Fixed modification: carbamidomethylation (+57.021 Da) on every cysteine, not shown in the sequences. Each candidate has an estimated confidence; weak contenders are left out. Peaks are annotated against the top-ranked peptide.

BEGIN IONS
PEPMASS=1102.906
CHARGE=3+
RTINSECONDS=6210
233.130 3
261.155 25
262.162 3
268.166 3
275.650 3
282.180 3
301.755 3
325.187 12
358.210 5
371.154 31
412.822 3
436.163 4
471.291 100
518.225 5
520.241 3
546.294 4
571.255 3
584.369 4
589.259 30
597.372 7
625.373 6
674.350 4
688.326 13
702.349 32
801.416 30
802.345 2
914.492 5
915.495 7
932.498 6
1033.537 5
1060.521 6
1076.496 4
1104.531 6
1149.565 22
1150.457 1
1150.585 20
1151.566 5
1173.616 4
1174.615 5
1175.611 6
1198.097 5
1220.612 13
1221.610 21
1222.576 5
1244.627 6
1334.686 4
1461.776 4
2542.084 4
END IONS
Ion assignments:
261.155  y2+
471.291  y4+
584.369  y5+
1149.565  y11+
1220.612  y12+
1461.776  y15+
801.416  b8+
914.492  b9+
915.495  y9-NH3+
1244.627  y24-H2O++
268.166  int. GPI
282.180  int. IPA
325.187  int. PLN
358.210  int. PLF
371.154  int. PASD
436.163  int. FCGA
518.225  int. PASDF
589.259  int. PASDFA
625.373  int. PLFGPI
Match: VIPASDFAIPLFGPIFCGAIAGCGGSFLPLNK (prob. 0.90)
Modified residues: only the fixed ones
Chemical formula: C155H236N36O40S2
Intensity explained: 62%
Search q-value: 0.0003
Protein match: Uncharacterized protein (PHATR_43934, B5Y4T6)
Position in protein: 147-178
Organism: Phaeodactylum tricornutum
Stretches of unproven order: V1-A8, P10-C17, G18-I20, G22-F27, P29-L30, N31-K32

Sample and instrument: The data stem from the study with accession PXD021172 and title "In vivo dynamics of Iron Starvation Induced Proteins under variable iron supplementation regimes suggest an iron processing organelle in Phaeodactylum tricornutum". Species sampled: Phaeodactylum tricornutum. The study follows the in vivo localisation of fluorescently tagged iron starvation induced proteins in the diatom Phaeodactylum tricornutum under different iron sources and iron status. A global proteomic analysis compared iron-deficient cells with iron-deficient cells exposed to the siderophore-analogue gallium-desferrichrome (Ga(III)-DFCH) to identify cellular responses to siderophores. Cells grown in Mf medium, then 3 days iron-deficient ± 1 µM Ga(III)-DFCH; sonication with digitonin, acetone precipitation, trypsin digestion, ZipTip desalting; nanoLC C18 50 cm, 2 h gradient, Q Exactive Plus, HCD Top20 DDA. The sample: material: cells. Protease used: trypsin. Spectra were acquired on Q Exactive Plus.